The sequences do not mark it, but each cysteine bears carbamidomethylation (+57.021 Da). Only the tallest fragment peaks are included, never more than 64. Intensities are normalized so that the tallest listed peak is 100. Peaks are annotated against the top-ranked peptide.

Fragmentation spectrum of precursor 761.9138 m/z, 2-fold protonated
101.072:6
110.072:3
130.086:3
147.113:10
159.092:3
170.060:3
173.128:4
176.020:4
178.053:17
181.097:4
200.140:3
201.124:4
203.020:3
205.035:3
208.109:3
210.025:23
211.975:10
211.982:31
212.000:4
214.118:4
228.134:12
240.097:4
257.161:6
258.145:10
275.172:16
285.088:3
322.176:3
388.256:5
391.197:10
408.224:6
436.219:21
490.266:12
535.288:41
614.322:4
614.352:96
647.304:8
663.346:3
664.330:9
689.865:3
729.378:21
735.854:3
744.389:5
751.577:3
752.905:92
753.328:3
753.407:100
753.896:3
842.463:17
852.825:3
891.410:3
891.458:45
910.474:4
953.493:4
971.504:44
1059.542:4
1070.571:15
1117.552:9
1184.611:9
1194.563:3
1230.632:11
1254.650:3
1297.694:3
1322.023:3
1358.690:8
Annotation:
m/z 147.113: y1 +K
m/z 275.172: y2 +Q
m/z 388.256: y3 +I
m/z 614.352: y5 +PE
m/z 729.378: y6 +D
m/z 842.463: y7 +I
m/z 971.504: y8 +E
m/z 1070.571: y9 +V
m/z 1184.611: y10 +N
m/z 1297.694: y11 +L
m/z 130.086: y1-NH3
m/z 257.161: y2-H2O
m/z 258.145: y2-NH3
m/z 953.493: y8-H2O
m/z 208.109: b2-H2O
m/z 322.176: b3-NH3
m/z 436.219: b4-NH3
m/z 535.288: b5-NH3
m/z 663.346: b6-H2O
m/z 664.330: b6-NH3
m/z 891.458: b8-H2O
m/z 1117.552: b10-H2O
m/z 1230.632: b11-H2O
m/z 1358.690: b12-H2O
m/z 101.072: a1
m/z 752.905: precursor-H2O++
m/z 200.140: internal LN-CO
m/z 214.118: internal NV
m/z 228.134: internal LN
m/z 753.407: precursor-H2O++ isotope
Leading candidate: QPLNVEIDPEIQK (0.99)
Elemental formula: C67H111N17O23 | Calculated monoisotopic mass: 1521.8039 Da | Mass error: +6.0 ppm | Matched intensity: 75% | Backbone bonds with an ion: 10 of 12 | Protein match: Keratin, type II cytoskeletal 1 (KRT1, P04264) | Protein positions: 163-175 | Species: Homo sapiens | Measured neutral mass: 1521.813 Da

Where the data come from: The specimen is from Homo sapiens. Recorded for this sample: strain: U2OS; material: cells; method: Q Exactive HF; fraction: F2. Precursor fragmentation: HCD.